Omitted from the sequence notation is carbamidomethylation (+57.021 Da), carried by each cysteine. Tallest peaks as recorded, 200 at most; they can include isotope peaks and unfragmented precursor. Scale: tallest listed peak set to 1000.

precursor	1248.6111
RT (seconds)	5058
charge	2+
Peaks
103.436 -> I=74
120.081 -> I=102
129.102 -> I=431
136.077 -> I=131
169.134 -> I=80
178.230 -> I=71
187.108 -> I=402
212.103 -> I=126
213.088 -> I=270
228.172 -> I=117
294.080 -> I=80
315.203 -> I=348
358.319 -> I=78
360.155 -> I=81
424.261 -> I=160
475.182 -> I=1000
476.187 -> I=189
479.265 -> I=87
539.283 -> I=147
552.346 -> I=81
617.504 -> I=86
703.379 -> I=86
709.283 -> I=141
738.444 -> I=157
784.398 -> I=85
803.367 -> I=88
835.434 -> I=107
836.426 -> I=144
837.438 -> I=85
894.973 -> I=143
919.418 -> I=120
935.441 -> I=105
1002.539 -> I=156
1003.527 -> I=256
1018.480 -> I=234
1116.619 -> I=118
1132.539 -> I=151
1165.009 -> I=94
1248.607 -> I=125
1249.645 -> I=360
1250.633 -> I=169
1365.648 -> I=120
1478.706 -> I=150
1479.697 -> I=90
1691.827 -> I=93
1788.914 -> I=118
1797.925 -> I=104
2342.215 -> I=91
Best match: FSPDFDPLVNDPNGNEPNIVKPA (confidence 0.90)
Modified residues: none; Calculated monoisotopic mass: 2495.1969 Da; Precursor mass error: +4.3 ppm; Protein: Uncharacterized protein (AXG93_4492s1540, A0A176W6C3); Residues: 187-209; Protein's organism: Marchantia polymorpha; Observed mass: 2495.208 Da; Order not shown by the fragments: F1-D6, P7-L8, D11-E16, P17-V20, P22-A23
Explained peaks:
mz,ion
120.08,immonium F
187.11,y2
315.20,y3
360.16,internal PDF
475.18,internal PDFD
476.19,internal PDFD M+1
539.28,internal PLVND
552.35,internal PNIVK
709.28,b6
738.44,y7
919.42,b8
1018.48,b9
1132.54,b10
1248.61,p^2
1478.71,y14
1479.70,y14 M+1

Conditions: This sample is of Marchantia polymorpha origin. Proteolysis was carried out with trypsin. The mass spectrometer used was Q Exactive, with HCD as the fragmentation method.